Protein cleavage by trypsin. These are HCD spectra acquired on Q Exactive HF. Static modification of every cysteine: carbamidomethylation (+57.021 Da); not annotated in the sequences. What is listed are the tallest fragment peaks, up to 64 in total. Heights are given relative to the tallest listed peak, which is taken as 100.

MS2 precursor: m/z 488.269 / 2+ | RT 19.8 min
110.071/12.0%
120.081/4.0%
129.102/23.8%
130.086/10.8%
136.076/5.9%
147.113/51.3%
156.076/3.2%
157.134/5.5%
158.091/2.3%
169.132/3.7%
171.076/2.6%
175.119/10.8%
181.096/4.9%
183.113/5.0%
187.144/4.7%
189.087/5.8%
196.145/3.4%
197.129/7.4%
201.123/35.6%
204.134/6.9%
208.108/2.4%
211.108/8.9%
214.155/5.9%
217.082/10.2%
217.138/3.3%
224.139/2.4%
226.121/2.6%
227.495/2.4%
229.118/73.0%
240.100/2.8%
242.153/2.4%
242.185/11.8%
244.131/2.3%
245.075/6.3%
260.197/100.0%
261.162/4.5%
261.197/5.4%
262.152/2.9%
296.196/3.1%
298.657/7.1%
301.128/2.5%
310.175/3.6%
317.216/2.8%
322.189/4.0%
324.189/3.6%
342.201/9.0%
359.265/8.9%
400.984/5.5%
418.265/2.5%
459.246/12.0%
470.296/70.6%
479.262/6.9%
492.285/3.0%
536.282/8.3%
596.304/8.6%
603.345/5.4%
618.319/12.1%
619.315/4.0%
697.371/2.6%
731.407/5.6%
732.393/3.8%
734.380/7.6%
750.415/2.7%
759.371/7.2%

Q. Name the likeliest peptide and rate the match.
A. QLMGQTLGK
Match confidence: 99%

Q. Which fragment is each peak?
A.
129.102 → y1-H2O
130.086 → y1-NH3
147.113 → y1
201.123 → y4-NH3^2
204.134 → y2
214.155 → a2
224.139 → b2-H2O
242.153 → b2
317.216 → y3
418.265 → y4
479.262 → p-H2O^2
603.345 → y6
734.380 → y7

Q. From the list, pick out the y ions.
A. y1, y2, y3, y4, y6 and y7.

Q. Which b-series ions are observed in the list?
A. b2.